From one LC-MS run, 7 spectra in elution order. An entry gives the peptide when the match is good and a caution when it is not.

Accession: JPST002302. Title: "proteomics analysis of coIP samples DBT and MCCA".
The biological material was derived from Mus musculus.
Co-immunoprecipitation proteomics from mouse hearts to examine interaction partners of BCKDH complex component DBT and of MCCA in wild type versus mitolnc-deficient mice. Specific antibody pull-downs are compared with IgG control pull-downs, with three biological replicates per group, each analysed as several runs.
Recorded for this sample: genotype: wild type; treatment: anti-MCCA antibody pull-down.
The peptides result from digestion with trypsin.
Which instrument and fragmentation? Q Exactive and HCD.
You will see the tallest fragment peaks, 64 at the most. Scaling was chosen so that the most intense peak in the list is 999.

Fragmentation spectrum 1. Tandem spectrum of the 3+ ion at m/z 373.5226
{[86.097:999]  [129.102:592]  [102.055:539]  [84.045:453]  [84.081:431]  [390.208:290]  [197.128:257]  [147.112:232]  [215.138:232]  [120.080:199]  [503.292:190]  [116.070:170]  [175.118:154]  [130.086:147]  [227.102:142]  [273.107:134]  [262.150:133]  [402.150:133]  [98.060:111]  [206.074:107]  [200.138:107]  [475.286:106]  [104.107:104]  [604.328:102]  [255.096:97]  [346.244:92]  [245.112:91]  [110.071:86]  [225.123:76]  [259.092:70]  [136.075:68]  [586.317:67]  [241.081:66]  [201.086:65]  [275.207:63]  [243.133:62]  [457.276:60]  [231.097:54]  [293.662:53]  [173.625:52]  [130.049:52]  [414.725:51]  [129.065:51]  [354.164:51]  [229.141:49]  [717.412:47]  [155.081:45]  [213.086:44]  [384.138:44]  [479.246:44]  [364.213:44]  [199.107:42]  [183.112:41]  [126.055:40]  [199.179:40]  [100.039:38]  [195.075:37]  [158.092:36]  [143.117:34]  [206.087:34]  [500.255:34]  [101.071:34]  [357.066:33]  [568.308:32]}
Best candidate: (+42.01)-TEELEEAKK
Chance of being right: 0.85
Calculated monoisotopic mass: 1117.5503 Da; Matched intensity: 59%; Cleavages seen: 7 of 8
Fragment annotation:
{[86.097:999][imm. L/I]  [129.102:592][y1-H2O]  [102.055:539][imm. E]  [84.045:453][imm. E-H2O]  [84.081:431][imm. K-NH3]  [390.208:290][unassigned]  [197.128:257][unassigned]  [147.112:232][y1]  [215.138:232][unassigned]  [120.080:199][unassigned]  [503.292:190][unassigned]  [116.070:170][a1]  [175.118:154][unassigned]  [130.086:147][y1-NH3]  [227.102:142][unassigned]  [273.107:134][b2]  [262.150:133][unassigned]  [402.150:133][b3]  [98.060:111][unassigned]  [206.074:107][unassigned]  [200.138:107][unassigned]  [475.286:106][y4]  [104.107:104][unassigned]  [604.328:102][y5]  [255.096:97][b2-H2O]  [346.244:92][y3]  [245.112:91][a2]  [110.071:86][unassigned]  [225.123:76][unassigned]  [259.092:70][unassigned]  [136.075:68][unassigned]  [586.317:67][y5-H2O]  [241.081:66][unassigned]  [201.086:65][unassigned]  [275.207:63][y2]  [243.133:62][unassigned]  [457.276:60][y4-H2O]  [231.097:54][unassigned]  [293.662:53][y5-H2O 2+]  [173.625:52][y3 2+]  [130.049:52][unassigned]  [414.725:51][y7-H2O 2+]  [129.065:51][unassigned]  [354.164:51][unassigned]  [229.141:49][y4-H2O 2+]  [717.412:47][y6]  [155.081:45][unassigned]  [213.086:44][unassigned]  [384.138:44][b3-H2O]  [479.246:44][y8-H2O 2+]  [364.213:44][unassigned]  [199.107:42][unassigned]  [183.112:41][unassigned]  [126.055:40][unassigned]  [199.179:40][unassigned]  [100.039:38][unassigned]  [195.075:37][unassigned]  [158.092:36][unassigned]  [143.117:34][unassigned]  [206.087:34][unassigned]  [500.255:34][unassigned]  [101.071:34][unassigned]  [357.066:33][unassigned]  [568.308:32][unassigned]}

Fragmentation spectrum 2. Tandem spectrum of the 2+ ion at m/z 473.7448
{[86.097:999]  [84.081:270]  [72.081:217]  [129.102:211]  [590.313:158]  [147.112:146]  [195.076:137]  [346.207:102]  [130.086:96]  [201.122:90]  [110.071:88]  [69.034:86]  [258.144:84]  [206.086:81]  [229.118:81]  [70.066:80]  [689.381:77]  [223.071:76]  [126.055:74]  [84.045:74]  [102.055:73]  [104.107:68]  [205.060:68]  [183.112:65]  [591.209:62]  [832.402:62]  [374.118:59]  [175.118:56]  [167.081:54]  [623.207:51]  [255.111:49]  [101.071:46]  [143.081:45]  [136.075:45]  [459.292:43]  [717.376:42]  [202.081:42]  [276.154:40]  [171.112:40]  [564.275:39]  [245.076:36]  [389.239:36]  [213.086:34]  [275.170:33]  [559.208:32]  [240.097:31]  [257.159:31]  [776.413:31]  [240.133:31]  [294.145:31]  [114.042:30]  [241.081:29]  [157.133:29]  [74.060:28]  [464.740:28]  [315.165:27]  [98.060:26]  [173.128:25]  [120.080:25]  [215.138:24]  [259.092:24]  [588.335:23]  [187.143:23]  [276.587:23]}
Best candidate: (+42.01)-QSVSNLEK
Chance of being right: 0.90
Calculated monoisotopic mass: 945.4767 Da; Matched intensity: 56%; Cleavages seen: 6 of 7; Organism: Mus musculus
Fragment annotation:
{[86.097:999][imm. L/I]  [84.081:270][imm. K-NH3]  [72.081:217][imm. V]  [129.102:211][y1-H2O]  [590.313:158][y5]  [147.112:146][y1]  [195.076:137][unassigned]  [346.207:102][unassigned]  [130.086:96][y1-NH3]  [201.122:90][unassigned]  [110.071:88][unassigned]  [69.034:86][unassigned]  [258.144:84][y2-H2O]  [206.086:81][unassigned]  [229.118:81][unassigned]  [70.066:80][unassigned]  [689.381:77][y6]  [223.071:76][unassigned]  [126.055:74][unassigned]  [84.045:74][imm. E-H2O]  [102.055:73][imm. E]  [104.107:68][unassigned]  [205.060:68][unassigned]  [183.112:65][unassigned]  [591.209:62][unassigned]  [832.402:62][unassigned]  [374.118:59][unassigned]  [175.118:56][unassigned]  [167.081:54][unassigned]  [623.207:51][unassigned]  [255.111:49][unassigned]  [101.071:46][imm. Q]  [143.081:45][a1]  [136.075:45][unassigned]  [459.292:43][unassigned]  [717.376:42][unassigned]  [202.081:42][internal SN]  [276.154:40][y2]  [171.112:40][unassigned]  [564.275:39][unassigned]  [245.076:36][unassigned]  [389.239:36][y3]  [213.086:34][unassigned]  [275.170:33][unassigned]  [559.208:32][unassigned]  [240.097:31][b2-H2O]  [257.159:31][unassigned]  [776.413:31][y7]  [240.133:31][unassigned]  [294.145:31][unassigned]  [114.042:30][unassigned]  [241.081:29][b2-NH3]  [157.133:29][unassigned]  [74.060:28][unassigned]  [464.740:28][parent-H2O 2+]  [315.165:27][internal SNL]  [98.060:26][unassigned]  [173.128:25][unassigned]  [120.080:25][unassigned]  [215.138:24][unassigned]  [259.092:24][unassigned]  [588.335:23][unassigned]  [187.143:23][unassigned]  [276.587:23][unassigned]}

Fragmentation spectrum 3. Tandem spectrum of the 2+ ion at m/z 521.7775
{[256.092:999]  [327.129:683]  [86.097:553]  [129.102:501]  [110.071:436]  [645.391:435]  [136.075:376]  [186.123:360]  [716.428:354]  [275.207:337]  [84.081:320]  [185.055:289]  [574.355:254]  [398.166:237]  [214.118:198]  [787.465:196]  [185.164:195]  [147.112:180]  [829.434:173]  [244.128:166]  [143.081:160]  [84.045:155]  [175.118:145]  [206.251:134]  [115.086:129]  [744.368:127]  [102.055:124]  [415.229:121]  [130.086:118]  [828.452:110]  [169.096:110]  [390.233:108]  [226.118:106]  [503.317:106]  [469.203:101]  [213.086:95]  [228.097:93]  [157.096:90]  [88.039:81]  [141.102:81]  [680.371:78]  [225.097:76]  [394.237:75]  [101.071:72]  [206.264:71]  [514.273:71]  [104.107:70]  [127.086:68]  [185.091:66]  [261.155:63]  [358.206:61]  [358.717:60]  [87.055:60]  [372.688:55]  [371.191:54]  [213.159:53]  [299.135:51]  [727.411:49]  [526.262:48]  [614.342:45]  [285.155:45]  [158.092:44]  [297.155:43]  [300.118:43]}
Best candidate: SN(-17.03)AAAAALDKK
Chance of being right: 0.75
Fragment annotation:
{[256.092:999][b3]  [327.129:683][b4]  [86.097:553][imm. L/I]  [129.102:501][y1-H2O]  [110.071:436][unassigned]  [645.391:435][y6]  [136.075:376][unassigned]  [186.123:360][unassigned]  [716.428:354][y7]  [275.207:337][y2]  [84.081:320][imm. K-NH3]  [185.055:289][b2]  [574.355:254][y5]  [398.166:237][b5]  [214.118:198][internal AAA]  [787.465:196][y8]  [185.164:195][unassigned]  [147.112:180][y1]  [829.434:173][unassigned]  [244.128:166][internal DK]  [143.081:160][internal AA]  [84.045:155][unassigned]  [175.118:145][unassigned]  [206.251:134][unassigned]  [115.086:129][internal AA-CO]  [744.368:127][unassigned]  [102.055:124][unassigned]  [415.229:121][unassigned]  [130.086:118][y1-NH3]  [828.452:110][unassigned]  [169.096:110][unassigned]  [390.233:108][y3]  [226.118:106][unassigned]  [503.317:106][y4]  [469.203:101][b6]  [213.086:95][unassigned]  [228.097:93][a3]  [157.096:90][unassigned]  [88.039:81][imm. D]  [141.102:81][unassigned]  [680.371:78][unassigned]  [225.097:76][unassigned]  [394.237:75][y8 2+]  [101.071:72][unassigned]  [206.264:71][unassigned]  [514.273:71][unassigned]  [104.107:70][unassigned]  [127.086:68][unassigned]  [185.091:66][unassigned]  [261.155:63][unassigned]  [358.206:61][unassigned]  [358.717:60][y7 2+]  [87.055:60][unassigned]  [372.688:55][unassigned]  [371.191:54][internal AALD]  [213.159:53][unassigned]  [299.135:51][a4]  [727.411:49][unassigned]  [526.262:48][unassigned]  [614.342:45][unassigned]  [285.155:45][internal AAAA]  [158.092:44][unassigned]  [297.155:43][unassigned]  [300.118:43][unassigned]}

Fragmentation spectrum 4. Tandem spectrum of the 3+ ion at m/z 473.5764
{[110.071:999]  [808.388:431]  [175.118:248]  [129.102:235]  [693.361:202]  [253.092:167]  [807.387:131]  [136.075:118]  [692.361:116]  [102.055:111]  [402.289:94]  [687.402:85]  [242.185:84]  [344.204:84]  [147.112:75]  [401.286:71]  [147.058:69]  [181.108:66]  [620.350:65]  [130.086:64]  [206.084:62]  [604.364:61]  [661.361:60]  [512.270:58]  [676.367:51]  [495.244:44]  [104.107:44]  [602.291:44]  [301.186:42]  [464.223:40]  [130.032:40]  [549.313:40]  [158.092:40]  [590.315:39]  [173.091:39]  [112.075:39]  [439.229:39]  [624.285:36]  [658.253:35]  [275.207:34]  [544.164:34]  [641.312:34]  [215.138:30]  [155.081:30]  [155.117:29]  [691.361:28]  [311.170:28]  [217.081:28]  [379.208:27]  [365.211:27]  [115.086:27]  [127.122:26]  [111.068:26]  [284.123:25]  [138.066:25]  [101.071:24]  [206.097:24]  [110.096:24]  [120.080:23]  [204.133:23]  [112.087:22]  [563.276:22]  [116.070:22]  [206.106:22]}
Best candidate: no peptide assigned

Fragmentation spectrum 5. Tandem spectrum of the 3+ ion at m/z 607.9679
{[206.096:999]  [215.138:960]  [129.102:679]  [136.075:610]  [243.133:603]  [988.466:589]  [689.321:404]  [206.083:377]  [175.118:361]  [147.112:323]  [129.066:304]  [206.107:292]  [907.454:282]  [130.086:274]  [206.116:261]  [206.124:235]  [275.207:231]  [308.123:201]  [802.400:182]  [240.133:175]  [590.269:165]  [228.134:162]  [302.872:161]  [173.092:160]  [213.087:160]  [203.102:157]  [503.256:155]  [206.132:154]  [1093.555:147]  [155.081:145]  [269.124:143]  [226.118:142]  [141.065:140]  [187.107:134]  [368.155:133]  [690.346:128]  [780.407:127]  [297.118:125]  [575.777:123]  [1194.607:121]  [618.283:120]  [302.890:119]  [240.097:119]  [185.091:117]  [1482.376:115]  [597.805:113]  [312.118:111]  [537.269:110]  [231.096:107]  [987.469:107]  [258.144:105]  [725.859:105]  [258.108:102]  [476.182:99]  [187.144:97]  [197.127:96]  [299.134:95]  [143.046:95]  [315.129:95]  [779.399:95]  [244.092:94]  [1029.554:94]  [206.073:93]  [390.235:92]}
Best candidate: LEEAGGATSVQIEM(+15.99)N(+0.98)KK
Chance of being right: 0.99
Calculated monoisotopic mass: 1820.8826 Da; Matched intensity: 35%; Cleavages seen: 11 of 16
Fragment annotation:
{[206.096:999][unassigned]  [215.138:960][a2]  [129.102:679][y1-H2O]  [136.075:610][unassigned]  [243.133:603][b2]  [988.466:589][unassigned]  [689.321:404][unassigned]  [206.083:377][unassigned]  [175.118:361][unassigned]  [147.112:323][y1]  [129.066:304][unassigned]  [206.107:292][unassigned]  [907.454:282][y7]  [130.086:274][y1-NH3]  [206.116:261][unassigned]  [206.124:235][unassigned]  [275.207:231][y2]  [308.123:201][unassigned]  [802.400:182][unassigned]  [240.133:175][unassigned]  [590.269:165][unassigned]  [228.134:162][unassigned]  [302.872:161][unassigned]  [173.092:160][unassigned]  [213.087:160][unassigned]  [203.102:157][unassigned]  [503.256:155][unassigned]  [206.132:154][unassigned]  [1093.555:147][y9]  [155.081:145][unassigned]  [269.124:143][unassigned]  [226.118:142][unassigned]  [141.065:140][unassigned]  [187.107:134][y3-NH3 2+]  [368.155:133][unassigned]  [690.346:128][y13 2+]  [780.407:127][unassigned]  [297.118:125][unassigned]  [575.777:123][unassigned]  [1194.607:121][y10]  [618.283:120][unassigned]  [302.890:119][unassigned]  [240.097:119][internal EAG-H2O]  [185.091:117][unassigned]  [1482.376:115][unassigned]  [597.805:113][y10 2+]  [312.118:111][unassigned]  [537.269:110][y4]  [231.096:107][unassigned]  [987.469:107][unassigned]  [258.144:105][unassigned]  [725.859:105][y14 2+]  [258.108:102][internal EAG]  [476.182:99][unassigned]  [187.144:97][unassigned]  [197.127:96][unassigned]  [299.134:95][unassigned]  [143.046:95][unassigned]  [315.129:95][internal EAGG]  [779.399:95][y6]  [244.092:94][unassigned]  [1029.554:94][y9-CH4SO]  [206.073:93][unassigned]  [390.235:92][y3]}

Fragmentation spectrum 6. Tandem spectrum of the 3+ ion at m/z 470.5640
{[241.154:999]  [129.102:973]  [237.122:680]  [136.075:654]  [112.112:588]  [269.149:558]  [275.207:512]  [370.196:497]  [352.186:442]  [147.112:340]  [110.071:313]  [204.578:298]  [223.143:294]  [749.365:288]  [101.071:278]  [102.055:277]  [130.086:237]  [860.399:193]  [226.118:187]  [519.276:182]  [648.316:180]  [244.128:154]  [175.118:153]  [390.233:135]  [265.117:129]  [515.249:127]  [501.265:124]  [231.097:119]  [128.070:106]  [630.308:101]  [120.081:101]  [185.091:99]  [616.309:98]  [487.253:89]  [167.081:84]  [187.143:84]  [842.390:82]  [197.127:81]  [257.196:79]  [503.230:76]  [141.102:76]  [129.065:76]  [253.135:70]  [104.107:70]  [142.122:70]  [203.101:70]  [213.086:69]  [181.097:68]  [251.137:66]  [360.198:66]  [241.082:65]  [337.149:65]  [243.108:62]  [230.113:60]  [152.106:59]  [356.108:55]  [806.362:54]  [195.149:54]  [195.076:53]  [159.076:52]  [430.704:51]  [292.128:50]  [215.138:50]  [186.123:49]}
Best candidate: (+26.02)-ELTYQTEEDKK
Chance of being right: 0.85
Calculated monoisotopic mass: 1408.6722 Da; Matched intensity: 72%; Cleavages seen: 8 of 10; Organism: Mus musculus
Fragment annotation:
{[241.154:999][a2]  [129.102:973][y1-H2O]  [237.122:680][internal TY-CO]  [136.075:654][imm. Y]  [112.112:588][unassigned]  [269.149:558][b2]  [275.207:512][y2]  [370.196:497][b3]  [352.186:442][b3-H2O]  [147.112:340][y1]  [110.071:313][unassigned]  [204.578:298][unassigned]  [223.143:294][unassigned]  [749.365:288][y6]  [101.071:278][imm. Q]  [102.055:277][imm. E]  [130.086:237][y1-NH3]  [860.399:193][y7-NH3]  [226.118:187][unassigned]  [519.276:182][y4]  [648.316:180][y5]  [244.128:154][internal DK]  [175.118:153][unassigned]  [390.233:135][y3]  [265.117:129][internal TY]  [515.249:127][b4-H2O]  [501.265:124][y4-H2O]  [231.097:119][internal TE]  [128.070:106][a1]  [630.308:101][y5-H2O]  [120.081:101][unassigned]  [185.091:99][unassigned]  [616.309:98][unassigned]  [487.253:89][unassigned]  [167.081:84][unassigned]  [187.143:84][internal LT-CO]  [842.390:82][unassigned]  [197.127:81][internal LT-H2O]  [257.196:79][y2-H2O]  [503.230:76][unassigned]  [141.102:76][unassigned]  [129.065:76][unassigned]  [253.135:70][unassigned]  [104.107:70][unassigned]  [142.122:70][unassigned]  [203.101:70][internal TE-CO]  [213.086:69][internal TE-H2O]  [181.097:68][unassigned]  [251.137:66][b2-H2O]  [360.198:66][unassigned]  [241.082:65][unassigned]  [337.149:65][unassigned]  [243.108:62][unassigned]  [230.113:60][internal QT]  [152.106:59][unassigned]  [356.108:55][unassigned]  [806.362:54][unassigned]  [195.149:54][unassigned]  [195.076:53][unassigned]  [159.076:52][unassigned]  [430.704:51][y7-NH3 2+]  [292.128:50][internal YQ]  [215.138:50][internal LT]  [186.123:49][unassigned]}

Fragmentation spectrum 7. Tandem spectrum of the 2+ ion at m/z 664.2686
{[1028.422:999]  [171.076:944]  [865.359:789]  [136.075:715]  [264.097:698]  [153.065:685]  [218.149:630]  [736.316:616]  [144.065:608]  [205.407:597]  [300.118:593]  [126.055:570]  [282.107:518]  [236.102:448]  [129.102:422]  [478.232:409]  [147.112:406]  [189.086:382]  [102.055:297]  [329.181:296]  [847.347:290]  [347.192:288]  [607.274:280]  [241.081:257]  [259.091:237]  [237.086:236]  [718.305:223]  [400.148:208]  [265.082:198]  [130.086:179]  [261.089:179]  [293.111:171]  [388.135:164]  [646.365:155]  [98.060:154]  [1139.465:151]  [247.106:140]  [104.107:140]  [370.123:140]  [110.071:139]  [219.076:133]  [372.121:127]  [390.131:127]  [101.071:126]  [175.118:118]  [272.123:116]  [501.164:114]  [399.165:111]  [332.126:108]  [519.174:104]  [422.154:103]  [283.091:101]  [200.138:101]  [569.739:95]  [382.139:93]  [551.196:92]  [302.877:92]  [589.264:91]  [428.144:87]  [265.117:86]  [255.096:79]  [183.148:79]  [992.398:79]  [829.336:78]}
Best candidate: (+42.01)-EQYEEEMEAK
Chance of being right: 0.90
Calculated monoisotopic mass: 1326.5286 Da; Matched intensity: 62%; Cleavages seen: 8 of 9; Organism: Mus musculus
Fragment annotation:
{[1028.422:999][y8]  [171.076:944][unassigned]  [865.359:789][y7]  [136.075:715][imm. Y]  [264.097:698][unassigned]  [153.065:685][unassigned]  [218.149:630][y2]  [736.316:616][y6]  [144.065:608][a1]  [205.407:597][unassigned]  [300.118:593][b2]  [126.055:570][unassigned]  [282.107:518][b2-H2O]  [236.102:448][unassigned]  [129.102:422][y1-H2O]  [478.232:409][y4]  [147.112:406][y1]  [189.086:382][unassigned]  [102.055:297][imm. E]  [329.181:296][y3-H2O]  [847.347:290][y7-H2O]  [347.192:288][y3]  [607.274:280][y5]  [241.081:257][internal EE-H2O]  [259.091:237][internal EE]  [237.086:236][unassigned]  [718.305:223][y6-H2O]  [400.148:208][unassigned]  [265.082:198][unassigned]  [130.086:179][y1-NH3]  [261.089:179][internal EM]  [293.111:171][internal YE]  [388.135:164][internal EEE]  [646.365:155][unassigned]  [98.060:154][unassigned]  [1139.465:151][unassigned]  [247.106:140][unassigned]  [104.107:140][unassigned]  [370.123:140][internal EEE-H2O]  [110.071:139][unassigned]  [219.076:133][unassigned]  [372.121:127][internal EEM-H2O]  [390.131:127][internal EEM]  [101.071:126][imm. Q]  [175.118:118][unassigned]  [272.123:116][a2]  [501.164:114][unassigned]  [399.165:111][unassigned]  [332.126:108][internal MEA]  [519.174:104][internal EEEM]  [422.154:103][internal YEE]  [283.091:101][b2-NH3]  [200.138:101][y2-H2O]  [569.739:95][y9-H2O 2+]  [382.139:93][unassigned]  [551.196:92][internal YEEE]  [302.877:92][unassigned]  [589.264:91][y5-H2O]  [428.144:87][unassigned]  [265.117:86][internal YE-CO]  [255.096:79][unassigned]  [183.148:79][unassigned]  [992.398:79][unassigned]  [829.336:78][unassigned]}